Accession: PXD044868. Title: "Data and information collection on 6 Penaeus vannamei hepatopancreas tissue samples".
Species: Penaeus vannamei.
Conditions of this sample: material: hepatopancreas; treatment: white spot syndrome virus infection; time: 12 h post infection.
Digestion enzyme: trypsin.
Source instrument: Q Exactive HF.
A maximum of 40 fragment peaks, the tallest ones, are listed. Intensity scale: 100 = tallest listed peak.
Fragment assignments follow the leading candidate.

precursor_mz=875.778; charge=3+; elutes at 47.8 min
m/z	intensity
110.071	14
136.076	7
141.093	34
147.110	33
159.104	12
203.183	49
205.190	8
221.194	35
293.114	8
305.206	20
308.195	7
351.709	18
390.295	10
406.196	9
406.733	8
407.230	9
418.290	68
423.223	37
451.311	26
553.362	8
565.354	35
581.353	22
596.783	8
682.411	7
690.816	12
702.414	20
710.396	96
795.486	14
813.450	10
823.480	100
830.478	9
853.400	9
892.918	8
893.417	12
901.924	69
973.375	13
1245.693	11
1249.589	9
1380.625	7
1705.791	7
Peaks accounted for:
| m/z | ion |
|---|---|
| 451.311 | y1 |
| 565.354 | y2 |
| 702.414 | y3 |
| 351.709 | y3^2+ |
| 830.478 | y4 |
| 596.783 | y7^2+ |
| 1249.589 | y8 |
| 1380.625 | y9 |
| 690.816 | y9^2+ |
| 1705.791 | y12 |
| 853.400 | y12^2+ |
| 901.924 | y13^2+ |
| 418.290 | b1 |
| 581.353 | b2 |
| 710.396 | b3 |
| 823.480 | b4 |
| 1245.693 | b8 |
| 813.450 | y4-NH3 |
| 407.230 | y4-NH3^2+ |
| 892.918 | y13-H2O^2+ |
| 893.417 | y13-NH3^2+ |
| 390.295 | a1 |
| 553.362 | a2 |
| 682.411 | a3 |
| 795.486 | a4 |
| 308.195 | int LPP |
| 406.196 | int YEL |
| 423.223 | int PPLD |
| 110.071 | imm(H) |
| 136.076 | imm(Y) |
Interpretation: (+304.21)-LYELPPLDMGSC(+57.02)DQHNK(+304.21) (confidence 99%)
PTMs: an iTRAQ 8-plex tag on the N-terminus, carbamidomethylation on C12 and an iTRAQ 8-plex tag on K17
Calculated monoisotopic mass: 2624.3188 Da
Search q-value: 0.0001
Source protein: Uncharacterized protein (C7M84_022160, A0A3R7PF32)
Residues: 58-74
Taxon: Penaeus vannamei
Termini: one end was not made by the enzyme